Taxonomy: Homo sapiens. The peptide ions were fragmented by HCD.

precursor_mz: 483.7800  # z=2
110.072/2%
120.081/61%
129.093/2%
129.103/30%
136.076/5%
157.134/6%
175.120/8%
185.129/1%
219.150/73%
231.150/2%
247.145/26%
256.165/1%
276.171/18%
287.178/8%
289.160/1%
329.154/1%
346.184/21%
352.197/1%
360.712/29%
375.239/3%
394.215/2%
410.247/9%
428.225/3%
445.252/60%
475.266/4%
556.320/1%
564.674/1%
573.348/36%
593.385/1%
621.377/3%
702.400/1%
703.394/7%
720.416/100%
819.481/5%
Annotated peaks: y1 at 175.12, y2 at 289.16, y3 at 346.18, y4 at 445.25, y5 at 573.35, y5++ at 287.18, y6 at 720.42, y6++ at 360.71, y7 at 819.48, y7++ at 410.25, b2 at 247.15, b3 at 394.22, b5 at 621.38, y3-NH3 at 329.15, y4-NH3 at 428.23, y5-NH3 at 556.32, y6-NH3 at 703.39, y6-NH3++ at 352.20, a2 at 219.15, a5 at 593.39, precursor-NH3++ at 475.27, internal FK at 276.17, internal VFK at 375.24, imm F at 120.08
Peptide call: FVFKVGNR (prob. 99%)
PTMs: none
Formula: C46H71N13O10
Monoisotopic mass: 965.5447 Da
Protein match: Glyoxalase domain-containing protein 4 (GLOD4, Q9HC38)
Protein's organism: Homo sapiens
Observed mass: 965.545 Da